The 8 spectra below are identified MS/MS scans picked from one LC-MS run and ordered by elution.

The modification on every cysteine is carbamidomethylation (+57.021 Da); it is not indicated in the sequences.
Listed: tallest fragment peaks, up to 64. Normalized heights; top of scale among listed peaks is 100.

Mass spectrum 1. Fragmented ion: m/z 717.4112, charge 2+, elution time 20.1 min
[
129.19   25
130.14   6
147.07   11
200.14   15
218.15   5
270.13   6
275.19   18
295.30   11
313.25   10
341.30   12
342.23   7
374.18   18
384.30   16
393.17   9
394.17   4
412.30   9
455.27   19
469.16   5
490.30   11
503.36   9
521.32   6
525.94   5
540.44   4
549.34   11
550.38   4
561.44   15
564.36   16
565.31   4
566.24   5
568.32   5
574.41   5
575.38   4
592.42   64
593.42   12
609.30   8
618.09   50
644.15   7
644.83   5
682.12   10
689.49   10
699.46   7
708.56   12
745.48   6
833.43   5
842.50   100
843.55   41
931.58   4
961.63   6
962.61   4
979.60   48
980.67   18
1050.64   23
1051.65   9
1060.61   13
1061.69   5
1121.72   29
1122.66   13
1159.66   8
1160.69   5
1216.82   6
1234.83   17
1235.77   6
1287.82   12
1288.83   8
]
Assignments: y1 (147.07); y2 (218.15); y3 (275.19); y4 (374.18); y5 (503.36); y7 (745.48); y8 (842.50); y9 (979.60); y9²⁺ (490.30); y10 (1050.64); y10²⁺ (525.94); y11 (1121.72); y11²⁺ (561.44); y12 (1234.83); y12²⁺ (618.09); y13²⁺ (682.12); b2 (200.14); b3 (313.25); b4 (384.30); b5 (455.27); b6 (592.42); b7 (689.49); b9 (931.58); b10 (1060.61); b11 (1159.66); b13 (1287.82); y1-H2O (129.19); y9-H2O (961.63); b3-H2O (295.30); b6-H2O (574.41); a6 (564.36); p-H2O²⁺ (708.56); b6+i (593.42); y8+i (843.55); y9+i (980.67); y10+i (1051.65); b10+i (1061.69); y11+i (1122.66); b11+i (1160.69); y12+i (1235.77); b13+i (1288.83)
What it could be:
- AKLAAHPIEEVGAK 99%
PTMs: none
Chemical formula: C64H108N18O19
Backbone bonds with an ion: 12 of 13
Protein: Ketol-acid reductoisomerase (NADP(+)) (ilvC, A9VZF3)
Measured neutral mass: 1432.808 Da

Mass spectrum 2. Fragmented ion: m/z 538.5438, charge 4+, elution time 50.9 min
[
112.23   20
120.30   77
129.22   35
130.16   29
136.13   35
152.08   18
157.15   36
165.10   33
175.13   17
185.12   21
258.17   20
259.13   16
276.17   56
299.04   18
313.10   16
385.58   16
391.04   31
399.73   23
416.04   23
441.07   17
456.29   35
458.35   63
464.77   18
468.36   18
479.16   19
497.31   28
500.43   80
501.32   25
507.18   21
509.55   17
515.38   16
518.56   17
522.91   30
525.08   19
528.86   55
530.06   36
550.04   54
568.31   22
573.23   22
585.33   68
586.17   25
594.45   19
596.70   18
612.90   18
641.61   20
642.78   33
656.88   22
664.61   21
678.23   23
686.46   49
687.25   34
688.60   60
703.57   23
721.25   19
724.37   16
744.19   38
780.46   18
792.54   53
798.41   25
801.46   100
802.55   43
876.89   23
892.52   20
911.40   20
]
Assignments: y1 (175.13); y4 (515.38); y4²⁺ (258.17); y9²⁺ (500.43); y10²⁺ (550.04); y11²⁺ (585.33); y12²⁺ (642.78); y13²⁺ (686.46); y14²⁺ (744.19); y15²⁺ (792.54); y15³⁺ (528.86); y17²⁺ (876.89); b2 (185.12); b5 (497.31); b6 (568.31); b8 (780.46); b3 or y2-H2O (313.10); b8²⁺ or y11³⁺ (391.04)
What it could be:
- ALKSPAPDSDAVAGQLDALRR 99%
PTMs: none
Chemical formula: C91H155N29O31
Backbone bonds with an ion: 12 of 20
Measured neutral mass: 2150.146 Da

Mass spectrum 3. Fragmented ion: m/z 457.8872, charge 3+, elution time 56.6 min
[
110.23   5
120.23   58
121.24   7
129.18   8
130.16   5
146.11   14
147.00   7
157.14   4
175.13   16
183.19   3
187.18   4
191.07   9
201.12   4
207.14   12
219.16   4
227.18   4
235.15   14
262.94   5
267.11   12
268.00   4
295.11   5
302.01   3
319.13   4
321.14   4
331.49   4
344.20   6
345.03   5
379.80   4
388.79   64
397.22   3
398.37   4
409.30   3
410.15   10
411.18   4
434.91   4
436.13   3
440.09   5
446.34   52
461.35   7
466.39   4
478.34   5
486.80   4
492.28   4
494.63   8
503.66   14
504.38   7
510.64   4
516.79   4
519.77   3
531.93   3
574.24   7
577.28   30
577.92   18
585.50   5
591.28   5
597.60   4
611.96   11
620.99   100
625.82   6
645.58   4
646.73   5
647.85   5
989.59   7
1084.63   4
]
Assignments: y1 (175.13); y3 (478.34); y4 (591.28); y6²⁺ (388.79); y7²⁺ (446.34); y8²⁺ (503.66); y9²⁺ (577.28); y10²⁺ (620.99); b2 (219.16); y8-H2O²⁺ (494.63); y10-H2O²⁺ (611.96); b2-H2O (201.12); a2 (191.07); immonium F (120.23)
What it could be:
- MSFDDNALFRR 99%
PTMs: none
Chemical formula: C59H90N18O18S
Backbone bonds with an ion: 8 of 10
Protein: Succinate--CoA ligase [ADP-forming] subunit beta (mtkA, A0A1S1P402)
Measured neutral mass: 1370.640 Da

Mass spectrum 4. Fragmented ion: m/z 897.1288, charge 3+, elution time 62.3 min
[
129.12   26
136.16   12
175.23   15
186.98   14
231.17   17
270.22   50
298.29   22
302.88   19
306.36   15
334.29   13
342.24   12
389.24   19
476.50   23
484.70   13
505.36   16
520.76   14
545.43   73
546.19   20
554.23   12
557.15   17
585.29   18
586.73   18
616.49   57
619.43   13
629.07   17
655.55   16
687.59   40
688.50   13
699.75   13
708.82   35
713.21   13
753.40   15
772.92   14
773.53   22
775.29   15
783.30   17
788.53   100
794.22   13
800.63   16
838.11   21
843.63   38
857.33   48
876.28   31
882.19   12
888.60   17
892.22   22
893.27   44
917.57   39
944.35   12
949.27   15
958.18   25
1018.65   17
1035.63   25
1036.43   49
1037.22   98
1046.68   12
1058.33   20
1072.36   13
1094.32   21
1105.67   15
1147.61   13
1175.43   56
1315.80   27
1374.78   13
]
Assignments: y1 (175.23); y3 (389.24); y5 (545.43); y6 (616.49); y7 (687.59); y8 (788.53); y9 (917.57); y10 (1018.65); y11 (1147.61); y13 (1315.80); y14²⁺ (708.82); y15²⁺ (772.92); y17²⁺ (857.33); y19²⁺ (958.18); y21²⁺ (1058.33); y23²⁺ (1175.43); b3 (270.22); b14 (1374.78); a2 (129.12); immonium Y (136.16); y7+i (688.50)
What it could be:
- GVIAYAEASDPAKTPAETETAAGVLTR 99%
PTMs: none
Chemical formula: C116H189N31O42
Backbone bonds with an ion: 17 of 26
Protein: Tungsten-containing formylmethanofuran dehydrogenase, subunit B (Mext_1827, A0ABF7PFG9)
Measured neutral mass: 2688.365 Da

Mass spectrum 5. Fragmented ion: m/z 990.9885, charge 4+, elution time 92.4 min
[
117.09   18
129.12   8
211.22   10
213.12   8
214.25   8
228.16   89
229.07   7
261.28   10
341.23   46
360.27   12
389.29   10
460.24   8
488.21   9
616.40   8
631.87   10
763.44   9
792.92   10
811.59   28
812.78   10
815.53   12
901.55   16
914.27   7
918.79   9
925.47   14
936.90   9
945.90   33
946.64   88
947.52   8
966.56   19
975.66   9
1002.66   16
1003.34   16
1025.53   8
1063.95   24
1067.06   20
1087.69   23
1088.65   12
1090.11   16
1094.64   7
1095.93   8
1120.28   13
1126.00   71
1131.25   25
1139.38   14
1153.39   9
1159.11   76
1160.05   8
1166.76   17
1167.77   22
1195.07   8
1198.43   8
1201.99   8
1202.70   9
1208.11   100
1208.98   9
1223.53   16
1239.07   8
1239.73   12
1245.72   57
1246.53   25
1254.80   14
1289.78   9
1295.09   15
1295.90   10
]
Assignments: y8 (966.56); y10 (1094.64); y11²⁺ (616.40); y18²⁺ (945.90); y19²⁺ (1002.66); y21²⁺ (1131.25); y22²⁺ (1166.76); y23²⁺ (1223.53); y32³⁺ (1126.00); y35³⁺ (1245.72); b2 (228.16); b3 (341.23); b4 (488.21); b9 (1003.34); b15²⁺ (815.53); a4 (460.24)
What it could be:
- VQLFVDADDADAKQLAEQIPSTTSADHGAPFAEIFSR 99%
PTMs: none
Chemical formula: C174H266N46O60
Backbone bonds with an ion: 13 of 36
Protein: Methenyltetrahydromethanopterin cyclohydrolase (mch, A0A1P8QVI0)
Measured neutral mass: 3959.925 Da

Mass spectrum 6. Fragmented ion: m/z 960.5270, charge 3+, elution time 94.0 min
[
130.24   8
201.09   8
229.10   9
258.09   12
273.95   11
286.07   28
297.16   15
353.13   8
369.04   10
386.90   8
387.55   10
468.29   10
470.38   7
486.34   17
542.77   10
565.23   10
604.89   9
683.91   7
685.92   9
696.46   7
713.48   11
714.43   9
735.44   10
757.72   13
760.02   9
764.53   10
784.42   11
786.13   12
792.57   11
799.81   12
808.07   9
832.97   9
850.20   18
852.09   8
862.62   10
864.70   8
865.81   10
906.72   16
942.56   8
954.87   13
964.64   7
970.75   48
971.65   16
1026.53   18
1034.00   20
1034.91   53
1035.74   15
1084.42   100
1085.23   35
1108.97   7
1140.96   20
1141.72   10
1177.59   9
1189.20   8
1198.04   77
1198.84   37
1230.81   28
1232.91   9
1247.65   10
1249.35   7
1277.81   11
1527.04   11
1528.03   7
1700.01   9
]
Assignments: y7 (757.72); y12 (1230.81); y15 (1527.04); y16²⁺ (799.81); y17²⁺ (850.20); y18²⁺ (906.72); y18³⁺ (604.89); y20²⁺ (970.75); y21²⁺ (1034.91); y22²⁺ (1084.42); y23²⁺ (1140.96); y24²⁺ (1198.04); y25²⁺ (1247.65); y26³⁺ (865.81); b4 (387.55); b5 (486.34); b7 (713.48); b5-H2O (468.29); b7-NH3 (696.46); p-H2O³⁺ (954.87); y15+i (1528.03)
What it could be:
- LGDTVNLVQGALTAPAKGGPFDAILVEGR 99%
PTMs: none
Chemical formula: C128H211N35O40
Backbone bonds with an ion: 13 of 28
Protein: Protein-L-isoaspartate O-methyltransferase (KEC54_26855, A0AAX3WEX1)
Measured neutral mass: 2878.559 Da

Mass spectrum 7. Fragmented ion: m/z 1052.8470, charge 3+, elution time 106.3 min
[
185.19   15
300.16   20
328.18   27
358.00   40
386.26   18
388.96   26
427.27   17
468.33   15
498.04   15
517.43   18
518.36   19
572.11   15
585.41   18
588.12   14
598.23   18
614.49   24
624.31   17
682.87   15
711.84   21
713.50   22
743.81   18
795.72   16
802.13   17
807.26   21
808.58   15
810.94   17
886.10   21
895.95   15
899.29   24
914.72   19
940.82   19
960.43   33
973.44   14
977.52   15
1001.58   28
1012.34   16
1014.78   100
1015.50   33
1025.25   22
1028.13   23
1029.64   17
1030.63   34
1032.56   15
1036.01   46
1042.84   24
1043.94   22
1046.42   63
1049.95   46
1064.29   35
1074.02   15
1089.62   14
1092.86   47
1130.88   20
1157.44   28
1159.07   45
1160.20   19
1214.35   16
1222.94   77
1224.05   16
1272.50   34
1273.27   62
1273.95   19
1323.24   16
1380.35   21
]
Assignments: y5 (517.43); y18²⁺ (1014.78); y19²⁺ (1064.29); y20²⁺ (1092.86); y21²⁺ (1157.44); y22²⁺ (1222.94); y23²⁺ (1272.50); b3 (328.18); b6 (614.49); b7 (713.50); b9 (973.44); b10 (1030.63); b14²⁺ (743.81); b5-H2O (468.33); a2 (185.19); a3 (300.16)
What it could be:
- VLDASQVMEGVPEMIHDIQVEATFPDGTK 90%
PTMs: none
Chemical formula: C137H218N34O47S2
Backbone bonds with an ion: 9 of 28
Measured neutral mass: 3155.519 Da

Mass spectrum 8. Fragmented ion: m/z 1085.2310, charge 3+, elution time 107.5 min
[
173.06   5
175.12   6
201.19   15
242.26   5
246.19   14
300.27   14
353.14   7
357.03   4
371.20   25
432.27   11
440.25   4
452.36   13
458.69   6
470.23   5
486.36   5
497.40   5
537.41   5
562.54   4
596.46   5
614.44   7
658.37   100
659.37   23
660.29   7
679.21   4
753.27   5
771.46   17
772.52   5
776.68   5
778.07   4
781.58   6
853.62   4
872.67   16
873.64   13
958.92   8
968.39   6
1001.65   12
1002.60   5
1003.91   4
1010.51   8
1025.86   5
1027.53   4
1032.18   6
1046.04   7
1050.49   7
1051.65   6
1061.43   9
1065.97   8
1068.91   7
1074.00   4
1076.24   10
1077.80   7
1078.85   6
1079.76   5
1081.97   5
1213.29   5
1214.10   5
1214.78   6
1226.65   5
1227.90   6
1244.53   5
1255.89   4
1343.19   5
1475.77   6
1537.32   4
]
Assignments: y1 (175.12); y2 (246.19); y4 (432.27); y6 (658.37); y7 (771.46); y8 (872.67); y9 (1001.65); y13 (1475.77); y19²⁺ (1074.00); b2 (201.19); b3 (300.27); b4 (371.20); b5 (470.23); b7 (614.44); b11 (1010.51); b21²⁺ (1077.80); b5-H2O (452.36); b7-H2O (596.46); y6+i (659.37); y7+i (772.52); y9+i (1002.60)
What it could be:
- TVVAVSGPDALPFLQGILTCNVETLPEGEAR 99%
PTMs: only the fixed ones
Chemical formula: C143H233N37O47S
Backbone bonds with an ion: 16 of 30
Measured neutral mass: 3252.671 Da

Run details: Organism: Methylorubrum extorquens PA1. Enzyme: trypsin. Fragmentation: HCD; instrument: Orbitrap Fusion. Expect fragment mass errors of up to 0.5 m/z.